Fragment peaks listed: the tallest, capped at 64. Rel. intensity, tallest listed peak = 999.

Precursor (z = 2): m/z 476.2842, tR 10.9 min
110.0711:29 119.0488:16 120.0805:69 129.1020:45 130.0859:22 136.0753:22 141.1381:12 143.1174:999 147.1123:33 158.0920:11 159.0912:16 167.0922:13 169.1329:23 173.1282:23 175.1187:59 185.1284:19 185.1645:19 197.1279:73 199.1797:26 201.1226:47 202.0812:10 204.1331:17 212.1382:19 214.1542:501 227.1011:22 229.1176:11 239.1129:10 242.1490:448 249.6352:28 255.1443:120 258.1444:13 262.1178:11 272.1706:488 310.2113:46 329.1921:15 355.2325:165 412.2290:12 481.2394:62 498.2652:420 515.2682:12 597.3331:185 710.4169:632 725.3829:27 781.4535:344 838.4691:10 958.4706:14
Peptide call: [Carbamidomethyl]-IALVPEPR
Reliability: fair, 75%
Assignments: y1 at 175.12 | y2 at 272.17 | y4 at 498.27 | y4++ at 249.64 | y5 at 597.33 | y6 at 710.42 | y7 at 781.45 | b2 at 242.15 | b3 at 355.23 | y1-NH3 at 158.09 | y2-NH3 at 255.14 | y4-NH3 at 481.24 | a1 at 143.12 | a2 at 214.15 | int VP-CO at 169.13 | int AL at 185.13 | int VP at 197.13 | int PE at 227.10 | int LVP at 310.21

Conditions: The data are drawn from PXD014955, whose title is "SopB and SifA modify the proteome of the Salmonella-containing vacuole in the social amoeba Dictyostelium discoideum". The study covers Dictyostelium discoideum and Salmonella enterica subsp. enterica serovar Typhimurium str. 14028S. Conditions of this sample: fraction: gel slice 7. The proteins underwent trypsin digestion. Spectra were acquired by HCD fragmentation; the instrument was Q Exactive.